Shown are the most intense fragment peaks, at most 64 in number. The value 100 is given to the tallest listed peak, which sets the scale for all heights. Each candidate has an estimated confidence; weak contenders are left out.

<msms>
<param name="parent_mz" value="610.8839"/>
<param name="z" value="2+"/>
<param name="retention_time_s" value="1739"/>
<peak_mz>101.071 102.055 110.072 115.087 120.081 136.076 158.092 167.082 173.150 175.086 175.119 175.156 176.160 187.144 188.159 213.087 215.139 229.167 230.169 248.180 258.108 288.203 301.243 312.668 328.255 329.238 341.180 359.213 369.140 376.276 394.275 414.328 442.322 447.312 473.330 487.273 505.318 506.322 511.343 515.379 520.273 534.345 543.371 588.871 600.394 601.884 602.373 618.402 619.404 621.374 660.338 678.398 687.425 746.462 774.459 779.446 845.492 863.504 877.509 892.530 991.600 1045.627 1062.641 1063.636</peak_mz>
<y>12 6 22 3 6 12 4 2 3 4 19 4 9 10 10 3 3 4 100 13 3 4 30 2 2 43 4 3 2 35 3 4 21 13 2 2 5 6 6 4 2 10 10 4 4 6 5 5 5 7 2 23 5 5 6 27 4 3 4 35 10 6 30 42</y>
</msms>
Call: (tmt)-VLTGSSAK(tmt) - secure
Mods: a TMT 6/10/11-plex tag on the N-terminus and a TMT 6/10/11-plex tag on K8; Monoisotopic mass: 1219.7542 Da; Precursor error: -0.8 ppm; Explained intensity: 59%; Backbone bonds with an ion: 7 of 7; From protein: DENN domain-containing protein 4C (DENND4C, Q5VZ89)
Peak labels: 187.144: int LT-CO; 215.139: int LT; 230.169: tag ion; 301.243: a1; 329.238: b1; 376.276: y1; 414.328: a2; 442.322: b2; 447.312: y2; 515.379: a3; 534.345: y3; 543.371: b3; 600.394: b4; 601.884: parent-H2O++; 602.373: parent-NH3++; 621.374: y4; 678.398: y5; 687.425: b5; 746.462: a6; 774.459: b6; 779.446: y6; 845.492: b7; 892.530: y7

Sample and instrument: The sample was prepared from Homo sapiens. Sample conditions: strain: A549; material: cells; time: 3 days after transfection; medium: DMEM with 10% fetal calf serum; mixed conditions: siControl and siKMT9alpha knock-down, 4 replicates each. The protease used was trypsin. Fragmentation: HCD; instrument: Q Exactive.